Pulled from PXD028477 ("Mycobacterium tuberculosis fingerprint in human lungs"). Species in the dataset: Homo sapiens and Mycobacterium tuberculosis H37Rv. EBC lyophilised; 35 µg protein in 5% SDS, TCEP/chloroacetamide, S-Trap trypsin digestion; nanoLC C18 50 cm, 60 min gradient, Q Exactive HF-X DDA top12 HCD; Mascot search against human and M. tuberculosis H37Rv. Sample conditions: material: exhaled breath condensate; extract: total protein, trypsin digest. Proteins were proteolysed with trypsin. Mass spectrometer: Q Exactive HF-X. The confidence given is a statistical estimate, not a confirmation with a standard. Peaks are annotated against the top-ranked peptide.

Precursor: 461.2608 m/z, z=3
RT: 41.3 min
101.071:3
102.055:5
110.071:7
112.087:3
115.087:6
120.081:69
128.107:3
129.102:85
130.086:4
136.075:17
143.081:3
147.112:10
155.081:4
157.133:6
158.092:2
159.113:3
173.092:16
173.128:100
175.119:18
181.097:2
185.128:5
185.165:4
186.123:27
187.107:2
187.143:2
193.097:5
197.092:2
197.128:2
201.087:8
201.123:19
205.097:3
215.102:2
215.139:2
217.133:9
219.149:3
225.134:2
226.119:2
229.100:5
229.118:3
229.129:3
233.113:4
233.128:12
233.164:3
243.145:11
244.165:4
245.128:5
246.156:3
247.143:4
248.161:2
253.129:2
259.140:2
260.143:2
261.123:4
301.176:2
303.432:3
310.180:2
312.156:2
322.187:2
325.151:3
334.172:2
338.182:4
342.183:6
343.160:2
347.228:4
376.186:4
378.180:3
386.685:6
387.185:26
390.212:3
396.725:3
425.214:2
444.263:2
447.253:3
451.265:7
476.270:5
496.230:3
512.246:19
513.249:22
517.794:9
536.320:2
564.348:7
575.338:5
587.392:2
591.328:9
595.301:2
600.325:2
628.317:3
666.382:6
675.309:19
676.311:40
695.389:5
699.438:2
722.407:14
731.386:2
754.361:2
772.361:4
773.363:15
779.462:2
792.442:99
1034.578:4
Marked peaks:
173.128,a2
792.442,y6
120.081,F immonium
186.123,internal GK
201.123,b2
175.119,y1
136.075,Y immonium
243.145,internal GGK
591.328,y10(2+)
517.794,y9(2+)
564.348,y4
451.265,y3
342.183,internal PMI
695.389,y5
229.100,internal PM
338.182,y2
1034.578,y9
390.212,internal FGGK
205.097,internal FG
396.725,y6(2+)
112.087,R-17 immonium
158.092,y1-17
Putative IDs: {"SLFGGKPMIIYR": 0.99}
Modified residues: none | Formula: C65H104N16O15S | Calculated monoisotopic mass: 1380.7588 Da | Error: +1.3 ppm | Bond coverage: 8 of 11 | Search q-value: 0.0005 | Protein: Gelsolin (GSN, Q3SX14) | Location: 486-497 | Peptide ends: one end was not made by the enzyme | Order not fixed by the main ion series: S1-L2, G4-K6